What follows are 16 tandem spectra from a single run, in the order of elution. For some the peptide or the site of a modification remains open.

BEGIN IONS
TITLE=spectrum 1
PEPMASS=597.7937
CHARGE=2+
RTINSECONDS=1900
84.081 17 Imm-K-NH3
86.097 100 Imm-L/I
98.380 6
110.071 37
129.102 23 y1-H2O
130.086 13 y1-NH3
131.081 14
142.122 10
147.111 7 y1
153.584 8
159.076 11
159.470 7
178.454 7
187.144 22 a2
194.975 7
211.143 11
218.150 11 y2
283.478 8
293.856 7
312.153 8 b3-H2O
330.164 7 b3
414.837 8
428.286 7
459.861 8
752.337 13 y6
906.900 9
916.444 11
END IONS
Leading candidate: LTDLMQM(ox)QAK
Confidence in the match: 0.50
Other candidates: LTDLM(ox)QMQAK (confidence 0.40)

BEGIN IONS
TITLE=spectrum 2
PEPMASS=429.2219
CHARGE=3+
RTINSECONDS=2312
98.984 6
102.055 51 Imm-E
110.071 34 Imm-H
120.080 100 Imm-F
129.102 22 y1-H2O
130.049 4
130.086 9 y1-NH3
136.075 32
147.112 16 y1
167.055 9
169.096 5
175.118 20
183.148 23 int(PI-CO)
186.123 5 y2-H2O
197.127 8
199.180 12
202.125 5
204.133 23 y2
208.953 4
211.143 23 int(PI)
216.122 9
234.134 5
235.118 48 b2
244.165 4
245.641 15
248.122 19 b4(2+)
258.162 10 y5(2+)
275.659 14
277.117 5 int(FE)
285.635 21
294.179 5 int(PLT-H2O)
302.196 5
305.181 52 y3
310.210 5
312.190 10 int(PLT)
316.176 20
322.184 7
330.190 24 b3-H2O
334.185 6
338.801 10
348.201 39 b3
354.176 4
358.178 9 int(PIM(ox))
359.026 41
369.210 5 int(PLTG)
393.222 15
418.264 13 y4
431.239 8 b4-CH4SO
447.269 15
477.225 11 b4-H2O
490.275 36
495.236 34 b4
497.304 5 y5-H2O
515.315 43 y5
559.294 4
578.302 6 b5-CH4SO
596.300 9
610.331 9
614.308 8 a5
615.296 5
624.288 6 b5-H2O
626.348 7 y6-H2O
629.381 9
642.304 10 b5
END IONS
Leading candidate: HPIM(ox)FEPLTGK
Confidence in the match: 0.99
Apparently also in the isolation window: HPVIYANPAFR, charge 3, m/z 428.90; its peaks: 175.118 (y1); 322.184 (y2); 334.185 (b3); 393.222 (y3); 447.269 (b4); 490.275 (y4); 610.331 (b5)

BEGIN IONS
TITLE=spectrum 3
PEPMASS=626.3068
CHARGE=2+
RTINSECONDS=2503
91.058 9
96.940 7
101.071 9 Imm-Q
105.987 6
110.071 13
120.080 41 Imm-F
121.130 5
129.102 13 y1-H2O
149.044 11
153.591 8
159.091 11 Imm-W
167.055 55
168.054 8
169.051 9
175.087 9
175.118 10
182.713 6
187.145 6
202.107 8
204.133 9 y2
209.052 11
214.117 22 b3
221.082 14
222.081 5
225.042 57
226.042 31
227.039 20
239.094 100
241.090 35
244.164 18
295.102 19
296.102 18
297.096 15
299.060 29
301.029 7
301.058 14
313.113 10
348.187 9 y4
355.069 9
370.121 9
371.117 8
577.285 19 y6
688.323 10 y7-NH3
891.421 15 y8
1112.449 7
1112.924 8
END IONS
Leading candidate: GGVFWQTQGSGK
Confidence in the match: 0.90

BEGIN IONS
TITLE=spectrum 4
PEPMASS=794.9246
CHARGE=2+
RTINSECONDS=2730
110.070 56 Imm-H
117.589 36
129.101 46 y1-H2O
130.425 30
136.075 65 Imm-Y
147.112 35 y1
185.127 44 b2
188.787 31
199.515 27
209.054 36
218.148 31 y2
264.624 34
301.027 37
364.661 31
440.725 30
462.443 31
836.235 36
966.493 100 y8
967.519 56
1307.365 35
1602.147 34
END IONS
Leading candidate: LAVTTHPQFVNYAK
Confidence in the match: 0.90

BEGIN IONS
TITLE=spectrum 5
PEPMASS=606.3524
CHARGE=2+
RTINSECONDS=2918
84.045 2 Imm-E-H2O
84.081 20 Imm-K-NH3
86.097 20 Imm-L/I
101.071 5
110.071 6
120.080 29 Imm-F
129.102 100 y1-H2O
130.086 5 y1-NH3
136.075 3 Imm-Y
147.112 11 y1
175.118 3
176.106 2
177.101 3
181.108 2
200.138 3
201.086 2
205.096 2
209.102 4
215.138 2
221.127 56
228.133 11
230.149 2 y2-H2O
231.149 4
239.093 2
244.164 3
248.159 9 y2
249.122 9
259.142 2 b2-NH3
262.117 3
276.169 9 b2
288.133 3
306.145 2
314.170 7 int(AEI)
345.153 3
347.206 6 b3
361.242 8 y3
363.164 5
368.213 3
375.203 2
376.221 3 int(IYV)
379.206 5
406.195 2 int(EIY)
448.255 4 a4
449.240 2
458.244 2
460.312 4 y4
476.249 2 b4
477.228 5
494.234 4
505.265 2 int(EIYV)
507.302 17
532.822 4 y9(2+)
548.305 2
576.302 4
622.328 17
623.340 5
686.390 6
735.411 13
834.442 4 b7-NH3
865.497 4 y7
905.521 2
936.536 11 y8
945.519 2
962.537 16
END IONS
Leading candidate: FKAEIYVLTK
Confidence in the match: 0.99

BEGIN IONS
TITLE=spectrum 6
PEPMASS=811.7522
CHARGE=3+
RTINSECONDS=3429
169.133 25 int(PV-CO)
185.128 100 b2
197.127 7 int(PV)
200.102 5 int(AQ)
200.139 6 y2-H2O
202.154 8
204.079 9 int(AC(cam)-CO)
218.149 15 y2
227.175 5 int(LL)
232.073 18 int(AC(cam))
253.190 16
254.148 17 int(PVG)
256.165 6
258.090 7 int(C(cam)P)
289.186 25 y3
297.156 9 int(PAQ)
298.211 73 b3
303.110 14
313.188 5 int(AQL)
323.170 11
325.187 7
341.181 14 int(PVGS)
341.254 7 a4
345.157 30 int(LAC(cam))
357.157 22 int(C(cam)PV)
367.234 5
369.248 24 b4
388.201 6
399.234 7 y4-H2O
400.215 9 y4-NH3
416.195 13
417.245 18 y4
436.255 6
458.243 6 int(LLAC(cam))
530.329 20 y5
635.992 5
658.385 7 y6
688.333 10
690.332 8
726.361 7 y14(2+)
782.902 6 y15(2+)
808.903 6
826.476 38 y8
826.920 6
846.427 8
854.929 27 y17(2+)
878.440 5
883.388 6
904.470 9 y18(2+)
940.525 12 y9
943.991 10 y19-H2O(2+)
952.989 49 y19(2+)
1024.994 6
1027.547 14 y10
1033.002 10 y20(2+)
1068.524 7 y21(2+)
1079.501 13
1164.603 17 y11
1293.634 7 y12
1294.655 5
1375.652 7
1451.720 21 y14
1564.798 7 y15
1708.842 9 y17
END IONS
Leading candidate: ALLAC(cam)PVGSIGTEHSNPAQLQAAK
Confidence in the match: 0.99

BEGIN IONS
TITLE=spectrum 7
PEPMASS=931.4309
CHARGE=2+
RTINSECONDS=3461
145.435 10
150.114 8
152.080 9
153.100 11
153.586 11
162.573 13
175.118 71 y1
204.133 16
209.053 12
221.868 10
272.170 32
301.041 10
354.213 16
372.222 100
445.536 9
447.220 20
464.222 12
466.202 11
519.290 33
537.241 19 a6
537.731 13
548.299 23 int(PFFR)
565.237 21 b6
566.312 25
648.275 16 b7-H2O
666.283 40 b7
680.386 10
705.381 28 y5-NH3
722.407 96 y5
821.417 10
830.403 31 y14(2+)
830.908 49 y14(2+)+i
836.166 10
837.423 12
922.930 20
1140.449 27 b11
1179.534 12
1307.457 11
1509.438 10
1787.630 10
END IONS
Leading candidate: SDGPHATPFDDPFFRR
Confidence in the match: 0.90

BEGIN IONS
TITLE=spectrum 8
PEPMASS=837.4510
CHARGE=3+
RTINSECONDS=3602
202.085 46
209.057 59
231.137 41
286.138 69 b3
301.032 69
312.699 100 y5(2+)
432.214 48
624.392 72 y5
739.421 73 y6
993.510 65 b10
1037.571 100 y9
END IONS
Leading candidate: VGEVVEHTAAVGAGPVNALDHALRK
Confidence in the match: 0.60

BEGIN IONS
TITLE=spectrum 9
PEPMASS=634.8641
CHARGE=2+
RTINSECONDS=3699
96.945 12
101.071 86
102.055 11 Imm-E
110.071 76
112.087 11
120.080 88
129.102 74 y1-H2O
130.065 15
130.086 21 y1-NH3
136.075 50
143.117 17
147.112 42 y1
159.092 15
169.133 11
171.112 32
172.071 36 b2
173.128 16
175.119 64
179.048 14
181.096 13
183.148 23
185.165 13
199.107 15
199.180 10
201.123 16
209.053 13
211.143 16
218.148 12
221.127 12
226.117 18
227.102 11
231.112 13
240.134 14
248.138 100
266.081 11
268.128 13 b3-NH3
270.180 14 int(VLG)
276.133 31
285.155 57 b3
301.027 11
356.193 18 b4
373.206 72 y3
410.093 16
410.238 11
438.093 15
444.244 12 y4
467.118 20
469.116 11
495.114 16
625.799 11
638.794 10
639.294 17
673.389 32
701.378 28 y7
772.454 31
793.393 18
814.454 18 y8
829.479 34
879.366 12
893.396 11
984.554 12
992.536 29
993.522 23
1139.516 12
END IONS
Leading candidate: NGLAVLGISAPEK
Confidence in the match: 0.99

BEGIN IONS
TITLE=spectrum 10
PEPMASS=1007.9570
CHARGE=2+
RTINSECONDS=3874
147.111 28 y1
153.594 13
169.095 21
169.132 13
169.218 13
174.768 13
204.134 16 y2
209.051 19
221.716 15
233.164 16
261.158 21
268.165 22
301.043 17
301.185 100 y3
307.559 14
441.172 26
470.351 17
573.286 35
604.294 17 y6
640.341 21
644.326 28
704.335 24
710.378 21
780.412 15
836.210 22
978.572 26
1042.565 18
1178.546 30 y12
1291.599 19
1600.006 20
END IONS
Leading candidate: ISDNM(ox)FLGANNAFSSEPGK
Confidence in the match: 0.90

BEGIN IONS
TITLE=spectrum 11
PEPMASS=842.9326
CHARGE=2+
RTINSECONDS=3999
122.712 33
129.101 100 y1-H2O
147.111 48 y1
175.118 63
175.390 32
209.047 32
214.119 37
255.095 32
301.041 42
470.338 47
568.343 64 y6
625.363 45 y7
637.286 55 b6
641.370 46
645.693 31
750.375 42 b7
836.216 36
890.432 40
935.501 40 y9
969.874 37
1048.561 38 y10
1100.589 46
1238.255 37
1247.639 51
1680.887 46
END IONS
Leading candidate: EALDHAIFYGPPGLGK
Confidence in the match: 0.90

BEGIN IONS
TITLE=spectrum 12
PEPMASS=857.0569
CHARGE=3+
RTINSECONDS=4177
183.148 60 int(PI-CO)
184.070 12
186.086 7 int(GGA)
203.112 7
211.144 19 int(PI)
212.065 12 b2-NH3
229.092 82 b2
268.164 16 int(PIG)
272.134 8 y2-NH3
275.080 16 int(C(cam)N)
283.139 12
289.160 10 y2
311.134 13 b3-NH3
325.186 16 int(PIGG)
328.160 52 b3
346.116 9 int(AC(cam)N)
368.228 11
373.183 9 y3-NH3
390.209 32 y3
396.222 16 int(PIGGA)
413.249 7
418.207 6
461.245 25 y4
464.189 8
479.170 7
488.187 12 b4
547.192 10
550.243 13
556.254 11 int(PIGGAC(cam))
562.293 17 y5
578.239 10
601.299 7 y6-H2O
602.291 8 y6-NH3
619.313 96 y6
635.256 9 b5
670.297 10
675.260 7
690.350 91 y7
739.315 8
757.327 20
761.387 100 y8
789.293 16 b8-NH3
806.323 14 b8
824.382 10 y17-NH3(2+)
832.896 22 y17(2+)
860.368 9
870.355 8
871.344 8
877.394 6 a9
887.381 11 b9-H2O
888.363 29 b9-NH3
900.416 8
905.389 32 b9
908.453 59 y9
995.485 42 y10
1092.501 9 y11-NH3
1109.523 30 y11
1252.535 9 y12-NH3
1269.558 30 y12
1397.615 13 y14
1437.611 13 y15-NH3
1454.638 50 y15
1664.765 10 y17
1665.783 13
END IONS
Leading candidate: NNVC(cam)FGGGVPIGGAC(cam)NSFAAGTATNR
Confidence in the match: 0.99

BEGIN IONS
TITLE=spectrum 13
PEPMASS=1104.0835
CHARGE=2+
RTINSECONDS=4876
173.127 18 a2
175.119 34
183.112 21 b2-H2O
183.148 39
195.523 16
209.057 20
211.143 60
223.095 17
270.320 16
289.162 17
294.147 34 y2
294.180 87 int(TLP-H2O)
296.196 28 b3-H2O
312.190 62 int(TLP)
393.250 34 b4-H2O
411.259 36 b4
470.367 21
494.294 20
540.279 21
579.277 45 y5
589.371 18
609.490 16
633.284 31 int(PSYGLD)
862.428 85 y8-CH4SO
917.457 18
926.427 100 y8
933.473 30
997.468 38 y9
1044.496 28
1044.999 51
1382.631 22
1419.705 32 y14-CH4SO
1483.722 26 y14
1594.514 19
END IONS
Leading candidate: VTLPLTVTGTVQAPSYGLDM(ox)K
Confidence in the match: 0.90

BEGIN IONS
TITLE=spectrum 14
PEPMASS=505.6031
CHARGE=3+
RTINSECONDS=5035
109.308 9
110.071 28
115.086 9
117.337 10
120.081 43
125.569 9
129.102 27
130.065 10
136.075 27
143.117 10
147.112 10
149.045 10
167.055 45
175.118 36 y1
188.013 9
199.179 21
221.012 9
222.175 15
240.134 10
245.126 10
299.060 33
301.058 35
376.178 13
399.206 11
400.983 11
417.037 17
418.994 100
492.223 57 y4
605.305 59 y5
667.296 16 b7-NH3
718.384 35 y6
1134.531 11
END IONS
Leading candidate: QGDLVNGIILGMER
Confidence in the match: 0.90

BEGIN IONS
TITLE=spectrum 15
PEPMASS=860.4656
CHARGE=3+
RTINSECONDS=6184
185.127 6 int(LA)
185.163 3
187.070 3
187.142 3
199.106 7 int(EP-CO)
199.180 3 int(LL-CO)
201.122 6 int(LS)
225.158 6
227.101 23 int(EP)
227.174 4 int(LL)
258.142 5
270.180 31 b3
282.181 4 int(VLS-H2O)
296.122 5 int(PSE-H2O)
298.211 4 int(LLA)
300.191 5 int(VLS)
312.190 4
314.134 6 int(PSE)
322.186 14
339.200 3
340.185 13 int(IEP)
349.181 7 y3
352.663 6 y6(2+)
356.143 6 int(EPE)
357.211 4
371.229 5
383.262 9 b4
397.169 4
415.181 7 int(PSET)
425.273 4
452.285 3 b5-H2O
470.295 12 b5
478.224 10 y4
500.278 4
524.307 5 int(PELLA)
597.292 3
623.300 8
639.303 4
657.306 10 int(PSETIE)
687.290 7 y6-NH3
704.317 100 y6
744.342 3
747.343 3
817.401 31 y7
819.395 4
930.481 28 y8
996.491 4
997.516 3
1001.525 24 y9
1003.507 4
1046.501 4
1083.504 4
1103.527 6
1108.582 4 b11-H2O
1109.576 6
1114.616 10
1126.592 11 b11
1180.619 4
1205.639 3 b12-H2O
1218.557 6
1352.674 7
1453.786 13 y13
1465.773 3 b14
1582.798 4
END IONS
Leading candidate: AVVLSPSETIEPELLALLPEESSR
Confidence in the match: 0.99
Apparently also in the isolation window: ESDGLDGWLFYDFR, charge 2, m/z 860.38; its peaks: 322.186 (y2); 747.343 (y5); 1046.501 (y7); 1103.527 (y8); 1218.557 (y9)

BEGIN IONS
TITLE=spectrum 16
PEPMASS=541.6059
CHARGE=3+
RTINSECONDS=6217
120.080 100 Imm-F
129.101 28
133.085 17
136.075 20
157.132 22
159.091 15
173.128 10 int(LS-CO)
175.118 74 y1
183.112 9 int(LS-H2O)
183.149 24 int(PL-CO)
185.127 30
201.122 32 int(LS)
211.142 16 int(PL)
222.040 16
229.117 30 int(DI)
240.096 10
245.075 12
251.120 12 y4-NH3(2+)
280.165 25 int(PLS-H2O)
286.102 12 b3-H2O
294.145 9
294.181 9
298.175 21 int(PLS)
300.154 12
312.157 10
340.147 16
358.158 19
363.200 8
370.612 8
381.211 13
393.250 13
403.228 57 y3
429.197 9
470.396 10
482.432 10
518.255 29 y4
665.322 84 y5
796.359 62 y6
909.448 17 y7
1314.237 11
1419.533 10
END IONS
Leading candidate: DSTPLSLIMFDIDR
Confidence in the match: 0.90

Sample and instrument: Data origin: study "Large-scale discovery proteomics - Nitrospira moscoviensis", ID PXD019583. Sample species: Nitrospira moscoviensis. Conditions of this sample: run type: fraction series; strain: M-1; genome: NZ_CP011801.1; material: cells; medium: NOB mineral salts medium with nitrite; setting: membrane bioreactor, steady state; extract: soluble protein fraction, high pH reversed-phase fractionated; fraction: high pH fraction 6. Proteins were digested with trypsin. The spectra were recorded on Q Exactive.